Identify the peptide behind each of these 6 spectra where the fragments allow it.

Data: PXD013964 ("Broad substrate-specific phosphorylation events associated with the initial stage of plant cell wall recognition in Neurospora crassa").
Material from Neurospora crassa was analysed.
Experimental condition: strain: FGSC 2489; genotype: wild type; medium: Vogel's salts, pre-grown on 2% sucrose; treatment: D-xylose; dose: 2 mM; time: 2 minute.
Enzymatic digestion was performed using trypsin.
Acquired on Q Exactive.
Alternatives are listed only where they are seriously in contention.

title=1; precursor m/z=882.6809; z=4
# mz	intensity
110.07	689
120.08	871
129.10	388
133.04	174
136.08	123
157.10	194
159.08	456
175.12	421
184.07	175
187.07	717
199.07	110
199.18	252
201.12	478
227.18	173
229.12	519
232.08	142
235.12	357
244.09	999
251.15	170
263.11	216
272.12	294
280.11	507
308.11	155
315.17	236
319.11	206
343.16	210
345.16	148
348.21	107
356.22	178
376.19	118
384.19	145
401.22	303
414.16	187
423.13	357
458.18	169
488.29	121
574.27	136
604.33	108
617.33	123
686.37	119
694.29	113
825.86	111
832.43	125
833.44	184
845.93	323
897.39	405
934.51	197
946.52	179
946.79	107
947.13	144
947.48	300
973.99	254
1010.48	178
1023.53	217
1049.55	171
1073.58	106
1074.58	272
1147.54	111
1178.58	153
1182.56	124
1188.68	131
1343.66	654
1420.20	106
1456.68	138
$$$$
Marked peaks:
175.12,y1 +R
897.39,y8
1010.48,y9 +L
1147.54,y10 +H
574.27,y10++
1343.66,y12 +PV
845.93,y15++ +PHL
973.99,y18++ +ANA
1023.53,y19++ +V
229.12,b2 +LD
376.19,b3 +F
694.29,b6 +SC(cam)A
201.12,a2
319.11,int. SC(cam)A
345.16,int. C(cam)AI
348.21,int. PHL
110.07,immonium H
120.08,immonium F
133.04,immonium C(cam)
Best candidate: LDFSC(cam)AIFDANGGLVANAPHLPVHLGSMSTC(cam)VR at M+1
Reliability: 0.50
Other candidates: LDFSC(cam)AIFDAN(deam)GGLVANAPHLPVHLGSMSTC(cam)VR, probability 0.40
The extra dalton could be deamidation or an isotope peak.

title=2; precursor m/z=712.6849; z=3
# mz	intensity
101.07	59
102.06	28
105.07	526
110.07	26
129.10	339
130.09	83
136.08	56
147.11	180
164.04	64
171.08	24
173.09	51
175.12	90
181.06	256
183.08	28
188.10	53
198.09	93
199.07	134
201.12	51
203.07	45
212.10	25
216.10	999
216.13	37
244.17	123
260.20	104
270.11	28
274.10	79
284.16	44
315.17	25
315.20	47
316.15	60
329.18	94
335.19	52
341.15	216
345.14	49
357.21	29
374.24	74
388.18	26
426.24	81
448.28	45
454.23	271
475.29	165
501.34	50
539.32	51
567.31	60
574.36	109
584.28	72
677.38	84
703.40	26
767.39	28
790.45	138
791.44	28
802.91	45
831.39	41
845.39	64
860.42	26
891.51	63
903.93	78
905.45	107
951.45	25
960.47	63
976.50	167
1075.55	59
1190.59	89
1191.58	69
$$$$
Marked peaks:
147.11,y1 +K
260.20,y2 +L
374.24,y3 +N
475.29,y4 +T
574.36,y5 +V
703.40,y6 +E
905.45,y8 +DS
976.50,y9 +A
1075.55,y10 +V
1190.59,y11 +D
767.39,y15++
802.91,y16++ +A
860.42,y17++ +D
903.93,y18++ +S
960.47,y19++ +L
216.10,b2 +SQ
329.18,b3 +L
129.10,y1-H2O
130.09,y1-NH3
357.21,y3-NH3
198.09,b2-H2O
199.07,b2-NH3
584.28,b6-H2O
188.10,a2
201.12,int. LS
203.07,int. SD
216.13,int. SK
274.10,int. SDA
315.17,int. VTN
316.15,int. LSD
345.14,int. SDAA
388.18,int. GSKD
101.07,immonium Q
102.06,immonium E
Best candidate: SQLSDAAGSKDVADSEVTNLK at M+1
Reliability: 0.99
Molecular formula: C87H147N25O37

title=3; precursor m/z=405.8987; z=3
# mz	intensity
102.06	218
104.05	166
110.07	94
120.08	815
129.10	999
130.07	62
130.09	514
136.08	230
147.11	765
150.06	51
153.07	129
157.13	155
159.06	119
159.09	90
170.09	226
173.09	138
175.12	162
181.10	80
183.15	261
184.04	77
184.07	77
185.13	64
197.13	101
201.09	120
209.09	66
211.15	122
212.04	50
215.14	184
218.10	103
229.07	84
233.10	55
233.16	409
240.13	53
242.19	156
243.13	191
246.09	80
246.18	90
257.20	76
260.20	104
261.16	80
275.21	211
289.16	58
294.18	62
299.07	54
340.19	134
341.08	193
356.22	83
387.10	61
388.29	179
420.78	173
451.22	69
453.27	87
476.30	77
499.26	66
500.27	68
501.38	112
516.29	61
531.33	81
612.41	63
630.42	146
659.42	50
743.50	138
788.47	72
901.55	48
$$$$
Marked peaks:
147.11,y1 +K
275.21,y2 +K
388.29,y3 +L
501.38,y4 +I
630.42,y5 +E
743.50,y6 +L
420.78,y7++ +P
246.09,b2 +NM
129.10,y1-H2O
130.09,y1-NH3
257.20,y2-H2O
612.41,y5-H2O
476.30,y8-H2O++
229.07,b2-NH3
218.10,a2
340.19,int. EPL
356.22,int. LEI
453.27,int. PLEI
102.06,immonium E
104.05,immonium M
Best candidate: NMEPLEILKK at M+1
Reliability: 0.99
Molecular formula: C54H95N13O16S

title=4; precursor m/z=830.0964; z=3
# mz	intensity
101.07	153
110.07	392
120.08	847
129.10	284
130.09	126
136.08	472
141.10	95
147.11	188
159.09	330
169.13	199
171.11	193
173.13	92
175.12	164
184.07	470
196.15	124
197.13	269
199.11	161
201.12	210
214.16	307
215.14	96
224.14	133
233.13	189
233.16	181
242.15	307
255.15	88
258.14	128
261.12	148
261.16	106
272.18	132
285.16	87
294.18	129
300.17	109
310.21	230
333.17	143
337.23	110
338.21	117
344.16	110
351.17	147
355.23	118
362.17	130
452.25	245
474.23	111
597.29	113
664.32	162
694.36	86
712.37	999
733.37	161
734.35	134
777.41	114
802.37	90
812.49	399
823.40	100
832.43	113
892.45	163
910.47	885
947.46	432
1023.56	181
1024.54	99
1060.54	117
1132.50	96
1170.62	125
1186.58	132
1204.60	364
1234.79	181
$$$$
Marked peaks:
147.11,y1 +K
294.18,y2 +F
452.25,y4 +TG
712.37,y6 +PY
910.47,y8 +PT
1023.56,y9 +L
1170.62,y10 +F
733.37,b7
832.43,b8 +V
947.46,b9 +D
474.23,b9++
1060.54,b10 +I
1204.60,b12 +SG
129.10,y1-H2O
130.09,y1-NH3
694.36,y6-H2O
892.45,y8-H2O
333.17,b3-H2O
1186.58,b12-H2O
171.11,int. GI
173.13,int. IS-CO
199.11,int. PT
201.12,int. IS
233.13,int. PY-CO
233.16,int. IF-CO
258.14,int. ISG
261.12,int. PY
261.16,int. IF
344.16,int. TPY-H2O
362.17,int. TPY
597.29,int. PGDIVD
110.07,immonium H
120.08,immonium F
136.08,immonium Y
Best candidate: NVHPGDIVDISGIFLPTPYTGFK at M+1
Reliability: 0.99
Molecular formula: C117H175N27O33

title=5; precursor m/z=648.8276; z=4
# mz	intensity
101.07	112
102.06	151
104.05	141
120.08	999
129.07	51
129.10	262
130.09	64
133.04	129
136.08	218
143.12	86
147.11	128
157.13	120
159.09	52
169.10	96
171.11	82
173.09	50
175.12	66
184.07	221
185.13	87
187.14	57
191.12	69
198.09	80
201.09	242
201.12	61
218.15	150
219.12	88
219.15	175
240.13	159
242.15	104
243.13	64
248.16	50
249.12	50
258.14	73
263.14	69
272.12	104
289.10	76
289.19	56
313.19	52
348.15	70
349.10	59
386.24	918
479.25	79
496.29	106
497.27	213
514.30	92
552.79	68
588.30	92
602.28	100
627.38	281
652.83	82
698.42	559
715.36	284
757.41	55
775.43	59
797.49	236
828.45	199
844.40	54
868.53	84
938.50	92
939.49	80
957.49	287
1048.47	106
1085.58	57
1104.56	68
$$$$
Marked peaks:
147.11,y1 +K
218.15,y2 +A
289.19,y3 +A
386.24,y4 +P
514.30,y5 +Q
627.38,y6 +L
698.42,y7 +A
797.49,y8 +V
868.53,y9 +A
1085.58,y11 +GC(cam)
129.07,b2 +AG
602.28,b6
715.36,b7 +L
828.45,b8 +I
957.49,b9 +E
479.25,b9++
1104.56,b10 +F
552.79,b10++
588.30,b11++ +A
652.83,b12++ +E
129.10,y1-H2O
130.09,y1-NH3
201.12,y2-NH3
497.27,y5-NH3
198.09,b3-H2O
939.49,b9-H2O
101.07,a2
143.12,int. AV-CO
157.13,int. AL-CO
169.10,int. PA
171.11,int. AV
173.09,int. AE-CO
185.13,int. AL
191.12,int. FA-CO
201.09,int. AE
219.12,int. FA
240.13,int. PAA
242.15,int. LQ
243.13,int. EL
258.14,int. EK
272.12,int. AEA
289.10,int. GC(cam)A
313.19,int. ALQ
348.15,int. EFA
349.10,int. MGC(cam)
102.06,immonium E
104.05,immonium M
120.08,immonium F
133.04,immonium C(cam)
Best candidate: AGSEKELIEFAEAMGC(cam)AVALQPAAK at M+1
Reliability: 0.99
Molecular formula: C112H183N29O37S2

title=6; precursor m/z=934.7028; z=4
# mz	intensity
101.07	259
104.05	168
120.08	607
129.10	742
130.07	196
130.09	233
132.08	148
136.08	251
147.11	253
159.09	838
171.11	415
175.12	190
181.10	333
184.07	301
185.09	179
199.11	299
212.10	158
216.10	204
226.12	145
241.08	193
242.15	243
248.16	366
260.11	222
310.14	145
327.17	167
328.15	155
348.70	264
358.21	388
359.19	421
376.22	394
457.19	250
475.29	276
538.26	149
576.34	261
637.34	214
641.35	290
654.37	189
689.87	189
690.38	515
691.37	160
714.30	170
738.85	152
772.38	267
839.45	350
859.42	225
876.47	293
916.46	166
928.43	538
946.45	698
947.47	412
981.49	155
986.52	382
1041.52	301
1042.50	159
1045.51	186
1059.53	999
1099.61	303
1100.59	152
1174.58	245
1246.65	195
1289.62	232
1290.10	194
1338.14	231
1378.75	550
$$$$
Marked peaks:
147.11,y1 +K
248.16,y2 +T
376.22,y3 +Q
475.29,y4 +V
576.34,y5 +T
690.38,y6 +N
876.47,y7 +W
738.85,y12++
981.49,y16++
1045.51,y17++ +Q
1174.58,y19++ +EE
1289.62,y21++ +TE
1338.14,y22++ +P
641.35,b5
772.38,b6 +M
859.42,b7 +S
946.45,b8 +S
1059.53,b9 +L
129.10,y1-H2O
130.09,y1-NH3
358.21,y3-H2O
359.19,y3-NH3
928.43,b8-H2O
1041.52,b9-H2O
1042.50,b9-NH3
171.11,int. PT-CO
181.10,int. PT-H2O
199.11,int. PT
216.10,int. NT
226.12,int. PQ
242.15,int. QL
260.11,int. QM
310.14,int. PTE-H2O
327.17,int. PQT
328.15,int. PTE
457.19,int. PTEE
714.30,int. PTEEEQ
101.07,immonium Q
104.05,immonium M
159.09,immonium W
Best candidate: KPQTWMSSLPTEEEQMQLLRDEEAWNTVQTK at M+2
Reliability: 0.99
Molecular formula: C161H253N43O55S2